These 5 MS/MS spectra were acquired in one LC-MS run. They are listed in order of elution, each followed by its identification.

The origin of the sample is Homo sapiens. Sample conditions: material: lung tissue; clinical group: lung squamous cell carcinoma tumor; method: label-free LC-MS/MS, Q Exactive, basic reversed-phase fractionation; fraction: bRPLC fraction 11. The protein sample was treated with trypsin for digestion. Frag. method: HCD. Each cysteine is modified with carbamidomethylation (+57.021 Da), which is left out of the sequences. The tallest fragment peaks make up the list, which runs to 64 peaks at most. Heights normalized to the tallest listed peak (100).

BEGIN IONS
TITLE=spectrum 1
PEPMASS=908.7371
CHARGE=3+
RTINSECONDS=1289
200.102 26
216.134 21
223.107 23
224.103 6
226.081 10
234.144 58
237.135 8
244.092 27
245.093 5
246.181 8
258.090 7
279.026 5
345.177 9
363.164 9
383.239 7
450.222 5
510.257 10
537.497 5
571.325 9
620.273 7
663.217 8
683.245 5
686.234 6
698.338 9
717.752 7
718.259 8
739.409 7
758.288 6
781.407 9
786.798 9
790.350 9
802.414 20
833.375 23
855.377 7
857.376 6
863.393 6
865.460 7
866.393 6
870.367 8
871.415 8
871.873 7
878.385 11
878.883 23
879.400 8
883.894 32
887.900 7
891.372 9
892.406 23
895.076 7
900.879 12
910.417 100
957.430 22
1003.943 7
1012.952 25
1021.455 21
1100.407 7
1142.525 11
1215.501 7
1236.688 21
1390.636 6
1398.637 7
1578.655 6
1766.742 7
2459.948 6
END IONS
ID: [+43.0058]-SSSYSKQFTSSTSYNRGDSTFESK 0.85
PTMs: carbamylation on the N-terminus
Elemental formula: C114H170N32O46
Bond coverage: 9 of 23
Source protein: Fibrinogen alpha chain (FGA, P02671)
Organism: Homo sapiens
Assignments:
y_2	234.144
y_16²⁺	883.894
y_18-NH3²⁺	1012.952
y_15²⁺	833.375
y_17²⁺	957.430
y_18²⁺	1021.455
y_2-H2O	216.134
y_4	510.257
y_6	698.338
y_3-H2O	345.177
y_8	870.367
y_12	1390.636

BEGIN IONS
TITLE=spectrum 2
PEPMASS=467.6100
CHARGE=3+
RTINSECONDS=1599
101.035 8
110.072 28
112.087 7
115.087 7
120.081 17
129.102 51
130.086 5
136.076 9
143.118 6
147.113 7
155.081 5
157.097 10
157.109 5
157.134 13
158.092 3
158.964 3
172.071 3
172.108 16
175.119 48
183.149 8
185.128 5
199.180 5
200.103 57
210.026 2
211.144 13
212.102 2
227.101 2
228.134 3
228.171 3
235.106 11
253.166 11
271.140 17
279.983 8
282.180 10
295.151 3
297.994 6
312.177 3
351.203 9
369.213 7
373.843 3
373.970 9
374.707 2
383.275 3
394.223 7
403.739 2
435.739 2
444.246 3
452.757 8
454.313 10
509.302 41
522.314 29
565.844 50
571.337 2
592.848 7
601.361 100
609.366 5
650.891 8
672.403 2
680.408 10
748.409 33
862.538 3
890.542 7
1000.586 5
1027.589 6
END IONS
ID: [+43.0058]-GVALLRPEPLHR 0.99
PTMs: carbamylation on the N-terminus
Elemental formula: C62H105N21O16
Bond coverage: 9 of 11
Source protein: Phosphatidylserine lipase ABHD16A (ABHD16A, O95870)
Organism: Homo sapiens
Assignments:
y_10²⁺	601.361
b_2	200.103
y_9²⁺	565.844
y_1	175.119
y_8²⁺	509.302
y_6	748.409
y_4	522.314
imm(H)	110.072
b_3	271.140
a_2	172.108
PL internal	211.144
AL-CO internal	157.134
ALLR internal	454.313
PL-CO internal	183.149
y_11²⁺	650.891
b_1	101.035
y_7²⁺	452.757
imm(R-NH3)	112.087
y_10-NH3²⁺	592.848
AL internal	185.128
y_1-H2O	157.109
y_1-NH3	158.092
LLR internal	383.275
y_7-NH3²⁺	444.246
y_2-NH3	295.151
y_2	312.177
y_6²⁺	374.707
PE internal	227.101

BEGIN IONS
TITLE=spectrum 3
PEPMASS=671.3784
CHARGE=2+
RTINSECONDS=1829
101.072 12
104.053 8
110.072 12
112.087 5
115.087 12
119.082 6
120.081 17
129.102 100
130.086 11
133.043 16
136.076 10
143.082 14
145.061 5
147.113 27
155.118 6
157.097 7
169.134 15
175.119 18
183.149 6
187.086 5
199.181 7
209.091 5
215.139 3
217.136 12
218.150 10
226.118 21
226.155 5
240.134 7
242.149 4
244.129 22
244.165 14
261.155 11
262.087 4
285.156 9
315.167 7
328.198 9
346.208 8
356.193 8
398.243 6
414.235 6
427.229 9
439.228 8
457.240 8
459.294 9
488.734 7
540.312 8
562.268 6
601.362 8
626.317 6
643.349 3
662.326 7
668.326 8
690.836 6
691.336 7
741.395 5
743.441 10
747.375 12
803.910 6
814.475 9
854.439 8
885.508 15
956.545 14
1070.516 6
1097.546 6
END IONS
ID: [+43.0058]-VDKAAAAAAALQAK 0.99
PTMs: carbamylation on the N-terminus
Elemental formula: C57H100N18O19
Bond coverage: 10 of 13
Source protein: Large ribosomal subunit protein uL4 (RPL4, P36578)
Organism: Homo sapiens
Assignments:
y_1-H2O	129.102
y_1	147.113
y_10	885.508
b_1	143.082
y_11	956.545
a_1	115.087
imm(Q)	101.072
y_1-NH3	130.086
y_2	218.150
y_8	743.441
AAAA internal	285.156
y_4	459.294
y_9	814.475
y_7-NH3²⁺	328.198
b_4	457.240
b_4-H2O	439.228
y_3	346.208
y_6	601.362
DKA internal	315.167
b_8	741.395

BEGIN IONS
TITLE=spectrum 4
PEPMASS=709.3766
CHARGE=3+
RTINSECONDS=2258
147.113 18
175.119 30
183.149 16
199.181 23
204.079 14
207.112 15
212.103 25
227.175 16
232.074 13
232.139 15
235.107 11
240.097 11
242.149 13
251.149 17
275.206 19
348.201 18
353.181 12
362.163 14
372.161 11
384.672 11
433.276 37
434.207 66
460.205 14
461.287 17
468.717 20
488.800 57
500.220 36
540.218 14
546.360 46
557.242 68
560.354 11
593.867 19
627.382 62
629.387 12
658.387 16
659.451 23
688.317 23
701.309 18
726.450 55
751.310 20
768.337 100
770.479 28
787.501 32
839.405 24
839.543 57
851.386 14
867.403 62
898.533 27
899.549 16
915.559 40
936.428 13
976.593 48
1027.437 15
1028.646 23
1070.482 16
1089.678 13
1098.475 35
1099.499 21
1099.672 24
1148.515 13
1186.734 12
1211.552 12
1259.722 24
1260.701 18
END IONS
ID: [+43.0058]-GRDQGPNVCALQQILGTKK 0.99
PTMs: carbamylation on the N-terminus
Elemental formula: C88H152N30O29S
Bond coverage: 14 of 18
Source protein: Periostin (POSTN, Q15063)
Organism: Homo sapiens
Assignments:
b_7	768.337
b_5	557.242
b_8²⁺	434.207
b_8	867.403
y_5	546.360
y_8	915.559
y_4	433.276
b_4	500.220
b_10	1098.475
y_7	787.501
y_7-NH3	770.479
y_8-NH3	898.533
PN internal	212.103
y_10	1099.672
y_11	1259.722
IL-CO internal	199.181
y_9	1028.646
y_6	659.451
b_7-NH3	751.310
y_2	275.206
y_1	147.113
a_10	1070.482
IL internal	227.175
b_9	1027.437
b_5-NH3	540.218
CA-CO internal	204.079
LQ internal	242.149
CA internal	232.074
b_11	1211.552
b_7²⁺	384.672
b_3	372.161

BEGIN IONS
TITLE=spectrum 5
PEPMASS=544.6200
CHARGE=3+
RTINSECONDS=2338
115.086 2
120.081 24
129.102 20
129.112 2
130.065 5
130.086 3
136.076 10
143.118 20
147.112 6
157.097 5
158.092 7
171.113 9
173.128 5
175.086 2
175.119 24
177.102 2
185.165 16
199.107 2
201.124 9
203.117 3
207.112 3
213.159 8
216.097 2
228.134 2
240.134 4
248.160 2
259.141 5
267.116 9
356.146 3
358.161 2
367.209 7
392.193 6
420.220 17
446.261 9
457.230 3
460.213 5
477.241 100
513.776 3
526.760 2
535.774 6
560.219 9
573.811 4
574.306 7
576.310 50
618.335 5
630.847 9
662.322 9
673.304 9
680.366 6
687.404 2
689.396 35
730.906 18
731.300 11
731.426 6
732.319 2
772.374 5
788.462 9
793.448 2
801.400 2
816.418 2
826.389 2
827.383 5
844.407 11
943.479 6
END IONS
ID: [+43.0058]-KSDIDEIVLVGGSTR 0.90
PTMs: carbamylation on the N-terminus
Elemental formula: C68H118N20O26
Bond coverage: 7 of 14
Source protein: Endoplasmic reticulum chaperone BiP (HSPA5, P11021)
Organism: Homo sapiens
Assignments:
y_5	477.241
y_6	576.310
y_7	689.396
y_1	175.119
VG-CO internal	129.102
y_4	420.220
IV-CO internal	185.165
b_7	844.407
y_8	788.462
IV internal	213.159
y_1-NH3	158.092
b_8	943.479
b_2	259.141
y_5-NH3	460.213
b_7-NH3	827.383
VG internal	157.097
DEIV internal	457.230
IDE internal	358.161
imm(R)	129.112
b_7-H2O	826.389